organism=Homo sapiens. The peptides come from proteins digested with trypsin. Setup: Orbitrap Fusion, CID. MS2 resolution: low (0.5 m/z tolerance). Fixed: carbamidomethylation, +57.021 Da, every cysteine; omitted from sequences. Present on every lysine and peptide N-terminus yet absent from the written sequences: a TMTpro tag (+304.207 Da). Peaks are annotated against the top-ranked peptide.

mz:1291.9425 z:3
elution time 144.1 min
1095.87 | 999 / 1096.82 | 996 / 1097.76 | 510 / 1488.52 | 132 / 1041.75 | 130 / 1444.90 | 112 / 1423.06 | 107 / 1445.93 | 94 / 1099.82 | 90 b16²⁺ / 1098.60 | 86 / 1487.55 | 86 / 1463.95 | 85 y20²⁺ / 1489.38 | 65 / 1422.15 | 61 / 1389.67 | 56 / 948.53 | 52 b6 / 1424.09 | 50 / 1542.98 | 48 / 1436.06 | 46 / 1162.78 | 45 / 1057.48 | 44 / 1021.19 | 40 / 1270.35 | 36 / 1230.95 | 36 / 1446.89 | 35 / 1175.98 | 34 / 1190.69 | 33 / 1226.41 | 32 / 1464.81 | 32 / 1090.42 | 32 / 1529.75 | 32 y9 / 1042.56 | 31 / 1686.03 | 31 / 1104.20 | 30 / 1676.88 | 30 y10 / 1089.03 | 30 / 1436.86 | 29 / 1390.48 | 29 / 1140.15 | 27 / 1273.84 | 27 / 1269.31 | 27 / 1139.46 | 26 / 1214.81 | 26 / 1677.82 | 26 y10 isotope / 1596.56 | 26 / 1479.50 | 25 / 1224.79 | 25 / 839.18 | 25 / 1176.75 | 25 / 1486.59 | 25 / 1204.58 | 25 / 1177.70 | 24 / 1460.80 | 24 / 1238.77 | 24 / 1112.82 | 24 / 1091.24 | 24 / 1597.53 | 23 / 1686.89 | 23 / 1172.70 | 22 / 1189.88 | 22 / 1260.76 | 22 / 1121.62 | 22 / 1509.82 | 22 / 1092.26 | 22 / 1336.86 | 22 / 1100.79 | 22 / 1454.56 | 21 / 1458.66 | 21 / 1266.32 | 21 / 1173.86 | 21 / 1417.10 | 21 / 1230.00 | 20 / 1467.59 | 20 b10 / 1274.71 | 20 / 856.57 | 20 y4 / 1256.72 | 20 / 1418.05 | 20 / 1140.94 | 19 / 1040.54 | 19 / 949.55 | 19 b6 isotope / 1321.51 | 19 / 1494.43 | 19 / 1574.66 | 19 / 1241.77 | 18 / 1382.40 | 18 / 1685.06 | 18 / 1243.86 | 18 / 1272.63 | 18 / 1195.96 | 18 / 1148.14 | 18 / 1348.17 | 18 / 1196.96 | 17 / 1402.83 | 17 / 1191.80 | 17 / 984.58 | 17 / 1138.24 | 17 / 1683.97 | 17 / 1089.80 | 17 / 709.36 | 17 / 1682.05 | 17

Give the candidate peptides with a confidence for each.
ELDQGTPQYMENMEQVFEQCQQFEEK (prob. 0.99)

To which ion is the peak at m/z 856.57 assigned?
You are looking at y4 at m/z 856.57, which corresponds to the last 4 residues (FEEK), charge 1+.

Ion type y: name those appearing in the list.
y4, y9, y10 and y20.

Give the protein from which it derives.
Protein kinase C and casein kinase substrate in neurons protein 2 (PACSIN2, Q9UNF0), residues 214 to 239.